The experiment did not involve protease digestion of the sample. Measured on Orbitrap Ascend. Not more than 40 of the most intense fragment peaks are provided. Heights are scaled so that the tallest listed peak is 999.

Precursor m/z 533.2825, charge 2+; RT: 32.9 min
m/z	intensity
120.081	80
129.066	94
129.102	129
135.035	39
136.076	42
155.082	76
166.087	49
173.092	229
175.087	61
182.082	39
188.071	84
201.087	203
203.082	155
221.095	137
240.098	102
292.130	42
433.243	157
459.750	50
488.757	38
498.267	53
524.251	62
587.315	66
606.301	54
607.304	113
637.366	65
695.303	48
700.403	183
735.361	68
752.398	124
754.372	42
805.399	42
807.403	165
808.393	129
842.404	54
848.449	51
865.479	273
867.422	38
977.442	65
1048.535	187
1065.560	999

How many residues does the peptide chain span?
It has 9 residues.

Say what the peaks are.
166.087 (y1 +F), 637.366 (y5), 752.398 (y6 +D), 865.479 (y7 +L), 433.243 (y7(2+)), 201.087 (b2 +AE), 735.361 (y6-NH3), 848.449 (y7-NH3), 488.757 (y8-H2O(2+)), 754.372 (b7-H2O), 173.092 (a2), 1065.560 (parent), 120.081 (Imm-F)

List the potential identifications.
AELDKTNKF
P(correct): 0.99

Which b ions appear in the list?
b2.

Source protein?
Rho GTPase-activating protein 26 (ARHGAP26, Q9UNA1), residues 27 to 35.